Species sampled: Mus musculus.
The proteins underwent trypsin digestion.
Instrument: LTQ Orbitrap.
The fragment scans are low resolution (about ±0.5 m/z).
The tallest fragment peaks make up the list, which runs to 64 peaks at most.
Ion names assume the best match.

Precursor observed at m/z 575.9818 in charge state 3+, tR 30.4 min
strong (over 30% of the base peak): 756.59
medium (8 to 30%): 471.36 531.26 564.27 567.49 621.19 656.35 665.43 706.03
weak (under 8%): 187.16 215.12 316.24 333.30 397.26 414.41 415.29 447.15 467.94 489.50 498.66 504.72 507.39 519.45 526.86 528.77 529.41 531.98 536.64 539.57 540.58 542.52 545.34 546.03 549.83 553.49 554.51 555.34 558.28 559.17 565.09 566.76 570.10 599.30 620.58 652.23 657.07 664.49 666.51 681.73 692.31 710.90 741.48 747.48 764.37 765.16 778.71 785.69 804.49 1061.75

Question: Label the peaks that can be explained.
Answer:
187.16,a2
215.12,b2
397.26,b4-H2O
471.36,y9^2
504.72,y15^3
528.77,y10^2
531.26,b11^2
542.52,y16^3
564.27,y11^2
621.19,y12^2
656.35,y13^2
665.43,y6
666.51,y6 M+1
706.03,y14^2
747.48,y15-H2O^2
756.59,y15^2
764.37,b16-H2O^2

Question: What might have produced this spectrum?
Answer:
- TITVALADGGR[+6.0201]PDNTGR[+6.0201] (99%)